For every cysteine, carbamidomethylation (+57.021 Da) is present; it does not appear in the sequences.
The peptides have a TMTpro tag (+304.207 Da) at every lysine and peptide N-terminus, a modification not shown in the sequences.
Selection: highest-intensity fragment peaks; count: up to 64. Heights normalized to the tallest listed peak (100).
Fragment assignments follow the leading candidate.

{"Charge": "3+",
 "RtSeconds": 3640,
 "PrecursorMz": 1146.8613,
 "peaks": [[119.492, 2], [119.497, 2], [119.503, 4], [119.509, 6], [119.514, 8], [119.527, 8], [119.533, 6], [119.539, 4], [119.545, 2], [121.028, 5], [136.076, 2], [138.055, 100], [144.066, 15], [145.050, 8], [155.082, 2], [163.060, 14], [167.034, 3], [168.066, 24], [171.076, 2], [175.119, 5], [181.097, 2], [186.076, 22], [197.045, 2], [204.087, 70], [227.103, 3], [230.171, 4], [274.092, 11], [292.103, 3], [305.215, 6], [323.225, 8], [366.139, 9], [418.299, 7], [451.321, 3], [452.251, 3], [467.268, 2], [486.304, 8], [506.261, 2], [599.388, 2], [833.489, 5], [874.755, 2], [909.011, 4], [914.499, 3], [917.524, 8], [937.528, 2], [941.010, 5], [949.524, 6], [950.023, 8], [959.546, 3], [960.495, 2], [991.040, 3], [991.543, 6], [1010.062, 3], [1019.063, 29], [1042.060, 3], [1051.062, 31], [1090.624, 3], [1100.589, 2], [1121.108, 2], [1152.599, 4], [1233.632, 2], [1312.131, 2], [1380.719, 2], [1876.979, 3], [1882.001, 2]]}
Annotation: 175.119 -> y1, 486.304 -> y4, 599.388 -> y5, 833.489 -> y7, 1090.624 -> y10, 452.251 -> b1, 1152.599 -> b8, 138.055 -> ox HexNAc fragment, 144.066 -> ox HexNAc fragment, 168.066 -> ox HexNAc-2H2O, 186.076 -> ox HexNAc-H2O, 204.087 -> ox HexNAc, 366.139 -> ox HexHexNAc, 949.524 -> Y0^2, 1051.062 -> Y1^2, 1233.632 -> Y3^2, 305.215 -> tag ion, 950.023 -> Y0^2 iso1
Best hit: M[Oxidation]IENGSLSFLPTLR, glycosylated (about 1541 Da of glycan, composition uncertain)
Estimated confidence: 90%

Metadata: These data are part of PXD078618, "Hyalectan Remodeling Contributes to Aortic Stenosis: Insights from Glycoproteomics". Organism of origin: Homo sapiens. Conditions of this sample: material: aortic valve leaflet; extract: guanidine HCl extract, glycopeptide enriched (HILIC-Z); multiplexed groups: control valve, noncalcified and calcified regions of diseased valve, pooled reference. Protease for the digest: trypsin. Run on Orbitrap Ascend, fragmented with HCD.